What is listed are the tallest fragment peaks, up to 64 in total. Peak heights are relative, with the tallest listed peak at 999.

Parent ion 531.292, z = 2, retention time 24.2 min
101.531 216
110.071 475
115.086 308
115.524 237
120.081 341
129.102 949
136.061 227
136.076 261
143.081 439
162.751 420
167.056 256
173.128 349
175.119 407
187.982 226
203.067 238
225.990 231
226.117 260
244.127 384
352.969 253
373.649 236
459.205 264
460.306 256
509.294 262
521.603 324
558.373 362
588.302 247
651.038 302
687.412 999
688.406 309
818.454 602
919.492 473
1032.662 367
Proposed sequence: AATMEVKVGR
Chance of being right: 99%
Molecular formula: C44H80N14O14S
Intensity explained: 37%
Protein: Epiplakin (EPPK1, P58107)
Protein's organism: Homo sapiens
Neutral mass: 1060.569 Da
Stretches of unproven order: V6-G9
Annotation:
115.086: a2
143.081: b2
175.119: y1
226.117: b3-H2O
244.127: b3
558.373: y5
687.412: y6
818.454: y7
919.492: y8

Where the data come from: organism=Homo sapiens. Proteins were cut into peptides with trypsin. Run on Orbitrap Exploris 240, fragmented with HCD.